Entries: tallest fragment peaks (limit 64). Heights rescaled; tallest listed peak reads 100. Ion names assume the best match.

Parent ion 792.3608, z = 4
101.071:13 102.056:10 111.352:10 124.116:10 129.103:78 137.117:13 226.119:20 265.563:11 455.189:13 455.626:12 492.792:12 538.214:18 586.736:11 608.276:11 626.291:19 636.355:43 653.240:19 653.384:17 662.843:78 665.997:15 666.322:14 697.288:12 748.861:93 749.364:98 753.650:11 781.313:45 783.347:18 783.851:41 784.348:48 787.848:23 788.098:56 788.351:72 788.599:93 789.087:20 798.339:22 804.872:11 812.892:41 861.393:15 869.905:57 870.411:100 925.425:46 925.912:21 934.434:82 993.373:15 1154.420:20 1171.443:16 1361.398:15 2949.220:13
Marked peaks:
653.38	y5
662.84	y11++
748.86	y13++
812.89	y14++
869.91	y15++
934.43	y16++
666.00	y17+++
226.12	b2
626.29	b5
798.34	b7
1171.44	b10
636.36	y5-NH3
861.39	y15-NH3++
925.43	y16-H2O++
925.91	y16-NH3++
608.28	b5-H2O
781.31	b7-NH3
455.19	b8-H2O++
1154.42	b10-NH3
101.07	a1
787.85	prec-H2O++++
788.10	prec-NH3++++
102.06	immonium E
749.36	y13++ M+1
788.35	prec-NH3++++ M+1
788.60	prec-NH3++++ M+2
870.41	y15++ M+1
Leading candidate: QPREDGN[Deamidated]EEDKENQGDETQGQQPPQRR
Est. probability: 85%
Also possible: none of these - 15%
Modified residues: deamidation on N7 | Calculated monoisotopic mass: 3165.3944 Da | Mass error: +6.2 ppm | Explained intensity: 73% | Bonds covered: 10 of 26 | Source protein: Y-box-binding protein 1 (YBX1, P67809) | Residues: 254-280 | Residues the ladder does not order: Q1-P2, R3-D5, G6-N7, E8-D10, G15-D16, E17-Q22, P23-R27

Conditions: The sample under study is from Homo sapiens. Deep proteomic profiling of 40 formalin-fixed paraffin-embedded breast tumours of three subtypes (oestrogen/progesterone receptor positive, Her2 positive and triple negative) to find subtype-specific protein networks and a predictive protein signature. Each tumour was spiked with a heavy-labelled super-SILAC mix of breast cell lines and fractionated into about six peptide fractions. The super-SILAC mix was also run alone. Experimental condition: material: breast tumour tissue (FFPE) spiked with super-SILAC mix. The peptides result from digestion with trypsin. Acquired with HCD fragmentation.